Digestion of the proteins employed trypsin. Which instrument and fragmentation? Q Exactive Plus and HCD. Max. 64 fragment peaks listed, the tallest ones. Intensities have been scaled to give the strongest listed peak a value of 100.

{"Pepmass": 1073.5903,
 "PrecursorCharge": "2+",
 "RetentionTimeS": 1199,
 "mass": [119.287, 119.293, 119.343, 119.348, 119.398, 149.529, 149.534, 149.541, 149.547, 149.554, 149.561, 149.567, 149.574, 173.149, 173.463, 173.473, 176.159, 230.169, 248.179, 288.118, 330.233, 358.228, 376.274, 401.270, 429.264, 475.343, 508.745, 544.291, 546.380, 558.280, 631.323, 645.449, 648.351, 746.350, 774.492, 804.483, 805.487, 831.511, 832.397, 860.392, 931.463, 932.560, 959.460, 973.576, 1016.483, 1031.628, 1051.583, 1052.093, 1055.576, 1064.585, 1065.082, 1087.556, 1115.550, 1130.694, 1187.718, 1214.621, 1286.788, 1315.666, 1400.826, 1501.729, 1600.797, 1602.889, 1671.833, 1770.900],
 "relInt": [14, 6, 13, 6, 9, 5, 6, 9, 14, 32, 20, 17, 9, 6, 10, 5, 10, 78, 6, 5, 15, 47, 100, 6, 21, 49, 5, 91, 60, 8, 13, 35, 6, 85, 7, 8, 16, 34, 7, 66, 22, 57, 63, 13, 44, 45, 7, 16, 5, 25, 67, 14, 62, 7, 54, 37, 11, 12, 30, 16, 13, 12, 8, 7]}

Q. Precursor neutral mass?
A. Neutral mass = 2 × (m/z − 1.00728) = 2145.166 Da.

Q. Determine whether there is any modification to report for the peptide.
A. Yes. Reportable: a TMT 6/10/11-plex tag on the N-terminus and a TMT 6/10/11-plex tag on K17.

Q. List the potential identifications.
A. [TMT6plex]-QADSDNVGVVTGEVAVK[TMT6plex] (99%)

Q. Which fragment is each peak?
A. 230.169 tag ion; 288.118 internal-TGE; 330.233 a1; 358.228 b1; 376.274 y1; 401.270 a2; 429.264 b2; 475.343 y2; 544.291 b3; 546.380 y3; 631.323 b4; 645.449 y4; 746.350 b5; 774.492 y5; 831.511 y6; 832.397 a6; 860.392 b6; 931.463 a7; 932.560 y7; 959.460 b7; 1016.483 b8; 1031.628 y8; 1064.585 prec-18(2+); 1065.082 prec-17(2+); 1087.556 a9; 1115.550 b9; 1130.694 y9; 1187.718 y10; 1214.621 b10; 1286.788 y11; 1315.666 b11; 1400.826 y12; 1501.729 b13; 1600.797 b14; 1602.889 y14; 1671.833 b15; 1770.900 b16

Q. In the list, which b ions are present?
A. b1, b2, b3, b4, b5, b6, b7, b8, b9, b10, b11, b13, b14, b15 and b16.

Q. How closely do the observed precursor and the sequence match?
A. Expected m/z 1073.5914; deviation -1.1 ppm.

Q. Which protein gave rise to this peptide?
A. Putative calcium ion binding protein (CTHT_0015240, G0S1Y0, Chaetomium thermophilum), residues 29 to 45.

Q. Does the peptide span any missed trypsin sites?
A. None were missed.